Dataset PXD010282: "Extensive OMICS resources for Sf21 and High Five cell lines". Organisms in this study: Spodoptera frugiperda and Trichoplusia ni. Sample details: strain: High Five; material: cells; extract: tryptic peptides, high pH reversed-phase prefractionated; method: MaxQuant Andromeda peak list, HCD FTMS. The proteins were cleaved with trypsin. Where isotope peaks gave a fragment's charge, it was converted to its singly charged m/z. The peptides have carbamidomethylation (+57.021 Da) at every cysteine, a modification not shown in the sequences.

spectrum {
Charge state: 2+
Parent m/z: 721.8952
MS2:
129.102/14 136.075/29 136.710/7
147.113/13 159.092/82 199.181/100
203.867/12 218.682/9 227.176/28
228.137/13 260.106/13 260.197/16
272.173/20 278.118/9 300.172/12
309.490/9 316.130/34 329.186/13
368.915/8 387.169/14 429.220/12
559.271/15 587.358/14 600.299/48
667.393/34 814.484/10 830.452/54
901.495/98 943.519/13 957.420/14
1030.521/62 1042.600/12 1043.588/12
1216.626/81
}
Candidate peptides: {"IIWEAYGNHVLK": "very strong, 99%"}
Modified residues: none | Calculated monoisotopic mass: 1441.7718 Da | Explained intensity: 77%
Fragment assignments:
- y1-H2O, 129.102
- Imm-Y, 136.075
- y1, 147.113
- Imm-W, 159.092
- a2, 199.181
- b2, 227.176
- y2, 260.197
- IW internal, 300.172
- WE internal, 316.130
- WEA internal, 387.169
- y10-NH3++, 600.299
- y6, 667.393
- y7, 830.452
- y8, 901.495
- y9, 1030.521
- y10, 1216.626